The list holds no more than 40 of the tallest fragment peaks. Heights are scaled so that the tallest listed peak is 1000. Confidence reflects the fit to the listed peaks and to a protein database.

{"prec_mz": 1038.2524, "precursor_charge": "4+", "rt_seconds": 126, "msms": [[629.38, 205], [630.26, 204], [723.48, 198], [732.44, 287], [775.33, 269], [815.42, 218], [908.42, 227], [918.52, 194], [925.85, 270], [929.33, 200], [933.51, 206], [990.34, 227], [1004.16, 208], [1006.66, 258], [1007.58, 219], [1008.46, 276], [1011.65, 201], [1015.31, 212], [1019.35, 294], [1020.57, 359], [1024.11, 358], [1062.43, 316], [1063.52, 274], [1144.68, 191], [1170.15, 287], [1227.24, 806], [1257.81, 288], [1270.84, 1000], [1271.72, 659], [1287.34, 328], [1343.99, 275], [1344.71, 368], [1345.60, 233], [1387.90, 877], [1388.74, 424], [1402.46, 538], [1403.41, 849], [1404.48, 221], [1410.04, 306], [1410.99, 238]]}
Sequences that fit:
#1 QGGGTFVQSSLWQSFSDPLVELLSDHPESQFDLLETR, 0.60
Observed mass: 4148.980 Da
Marked peaks:
- 629.38: b7-H2O
- 775.33: b8
- 925.85: y24(3+)
- 1015.31: y17(2+)
- 1062.43: b11
- 1227.24: y21(2+)
- 1270.84: y22(2+)
- 1343.99: y23(2+)
- 1387.90: y24(2+)

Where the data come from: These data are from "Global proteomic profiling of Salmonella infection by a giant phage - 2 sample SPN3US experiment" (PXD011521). The peptides come from proteins digested with trypsin. Analysis was carried out on LTQ Orbitrap Velos. Expect fragment mass errors of up to 0.5 m/z.